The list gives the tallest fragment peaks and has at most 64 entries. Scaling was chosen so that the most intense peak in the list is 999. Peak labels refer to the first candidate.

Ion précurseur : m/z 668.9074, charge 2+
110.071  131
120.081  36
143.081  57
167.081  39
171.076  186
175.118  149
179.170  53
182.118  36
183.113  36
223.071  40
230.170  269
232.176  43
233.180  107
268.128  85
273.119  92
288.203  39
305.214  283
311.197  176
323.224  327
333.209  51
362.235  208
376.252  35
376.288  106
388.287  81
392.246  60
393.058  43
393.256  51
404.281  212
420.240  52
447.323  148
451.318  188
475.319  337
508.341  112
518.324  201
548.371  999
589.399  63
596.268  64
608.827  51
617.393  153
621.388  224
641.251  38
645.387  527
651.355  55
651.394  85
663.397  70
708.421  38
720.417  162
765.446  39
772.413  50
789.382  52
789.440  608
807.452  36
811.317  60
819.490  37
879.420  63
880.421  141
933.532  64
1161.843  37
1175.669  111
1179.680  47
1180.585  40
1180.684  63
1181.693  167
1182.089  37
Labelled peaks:
* 548.371 = y2
* 789.440 = b5
* 645.387 = y3-H2O
* 305.214 = tag ion
* 404.281 = b1
* 518.324 = b2
* 451.318 = y1
* 720.417 = y4
* 617.393 = b3
* 376.288 = a1
* 663.397 = y3
* 933.532 = y6
* 589.399 = a3
* 772.413 = b5-NH3
* 819.490 = y5
Candidates, best first:
1. (+304.21)-VNVGDPK(+304.21)	99%
Mods: a TMTpro tag on the N-terminus and a TMTpro tag on K7
Elemental formula: C47[13C]14H103N11[15N]4O17
Intensity explained: 45%
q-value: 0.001
Source protein: Complement C2 (C2, P06681)
Protein positions: 520-526
Protein's organism: Homo sapiens
Precursor neutral mass: 1335.800 Da
Residues whose order the peaks leave open: none

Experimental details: The sample under study is from Homo sapiens. The sample was digested using trypsin. For these measurements the instrument was Orbitrap Exploris 480 and fragmentation was done by HCD.